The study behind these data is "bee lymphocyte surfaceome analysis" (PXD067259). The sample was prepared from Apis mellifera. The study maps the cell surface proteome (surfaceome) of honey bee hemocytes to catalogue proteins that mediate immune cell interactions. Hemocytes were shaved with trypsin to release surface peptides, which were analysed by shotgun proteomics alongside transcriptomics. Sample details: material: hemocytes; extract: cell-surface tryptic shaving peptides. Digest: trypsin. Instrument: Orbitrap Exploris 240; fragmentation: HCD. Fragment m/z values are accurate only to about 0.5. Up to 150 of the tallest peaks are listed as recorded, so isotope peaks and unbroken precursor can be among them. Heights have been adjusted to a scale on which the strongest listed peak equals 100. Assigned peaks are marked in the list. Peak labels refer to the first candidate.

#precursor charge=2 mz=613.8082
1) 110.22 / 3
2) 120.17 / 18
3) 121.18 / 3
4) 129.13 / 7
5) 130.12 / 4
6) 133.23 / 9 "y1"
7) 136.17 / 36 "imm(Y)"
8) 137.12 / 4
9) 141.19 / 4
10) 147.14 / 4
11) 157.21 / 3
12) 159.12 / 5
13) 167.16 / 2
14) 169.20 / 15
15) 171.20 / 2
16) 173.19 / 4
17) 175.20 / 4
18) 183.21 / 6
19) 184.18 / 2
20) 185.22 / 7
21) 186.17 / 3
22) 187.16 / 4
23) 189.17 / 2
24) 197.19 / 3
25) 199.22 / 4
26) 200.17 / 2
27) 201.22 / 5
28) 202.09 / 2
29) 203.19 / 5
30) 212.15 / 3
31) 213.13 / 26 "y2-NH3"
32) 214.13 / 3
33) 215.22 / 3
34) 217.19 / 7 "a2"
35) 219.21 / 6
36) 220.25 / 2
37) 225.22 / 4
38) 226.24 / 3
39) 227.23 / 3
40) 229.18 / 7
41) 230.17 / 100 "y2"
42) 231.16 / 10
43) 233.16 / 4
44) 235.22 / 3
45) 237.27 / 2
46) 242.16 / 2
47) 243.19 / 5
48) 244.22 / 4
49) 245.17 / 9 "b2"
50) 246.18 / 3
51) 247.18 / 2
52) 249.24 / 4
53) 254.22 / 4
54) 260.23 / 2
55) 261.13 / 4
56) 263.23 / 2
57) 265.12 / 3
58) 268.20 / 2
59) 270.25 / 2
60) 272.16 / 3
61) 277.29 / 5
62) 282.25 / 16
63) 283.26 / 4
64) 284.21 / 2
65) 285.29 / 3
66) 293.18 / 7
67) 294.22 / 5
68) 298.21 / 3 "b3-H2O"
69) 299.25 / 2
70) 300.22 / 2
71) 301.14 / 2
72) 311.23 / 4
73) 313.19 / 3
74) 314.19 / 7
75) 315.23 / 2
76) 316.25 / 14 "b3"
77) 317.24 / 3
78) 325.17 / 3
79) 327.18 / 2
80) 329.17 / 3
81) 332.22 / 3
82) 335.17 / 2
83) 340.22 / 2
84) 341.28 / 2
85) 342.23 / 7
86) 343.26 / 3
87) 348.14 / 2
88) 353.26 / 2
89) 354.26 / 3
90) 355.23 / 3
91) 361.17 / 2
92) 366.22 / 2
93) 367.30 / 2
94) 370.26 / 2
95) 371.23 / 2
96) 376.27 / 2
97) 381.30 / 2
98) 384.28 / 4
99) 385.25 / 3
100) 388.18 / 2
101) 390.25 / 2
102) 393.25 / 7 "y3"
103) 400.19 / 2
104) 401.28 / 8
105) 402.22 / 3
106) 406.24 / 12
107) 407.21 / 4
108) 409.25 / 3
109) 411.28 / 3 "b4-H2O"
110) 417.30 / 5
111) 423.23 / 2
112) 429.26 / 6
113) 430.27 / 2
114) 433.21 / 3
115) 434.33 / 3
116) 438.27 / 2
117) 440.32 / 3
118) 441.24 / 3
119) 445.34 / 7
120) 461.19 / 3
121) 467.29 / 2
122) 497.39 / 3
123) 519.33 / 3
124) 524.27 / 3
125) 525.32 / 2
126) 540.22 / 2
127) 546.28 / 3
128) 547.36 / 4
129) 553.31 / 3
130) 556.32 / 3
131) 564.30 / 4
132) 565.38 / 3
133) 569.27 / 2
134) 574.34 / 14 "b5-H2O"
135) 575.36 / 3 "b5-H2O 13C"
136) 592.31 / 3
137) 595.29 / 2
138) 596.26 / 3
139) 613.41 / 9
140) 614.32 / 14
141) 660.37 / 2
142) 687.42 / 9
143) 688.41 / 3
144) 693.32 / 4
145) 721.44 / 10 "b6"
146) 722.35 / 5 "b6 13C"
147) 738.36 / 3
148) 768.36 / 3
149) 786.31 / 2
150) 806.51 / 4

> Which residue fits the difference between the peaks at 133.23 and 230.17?
Observed 96.94, residue mass 97.05, matched to proline (P).

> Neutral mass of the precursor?
1225.602 Da, found by subtracting 1.00728 from the m/z and multiplying the difference by 2.

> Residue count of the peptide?
The peptide is 10 residues long.

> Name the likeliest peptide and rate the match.
FPAIYEIYPN (very strong)

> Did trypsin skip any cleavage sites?
None were missed.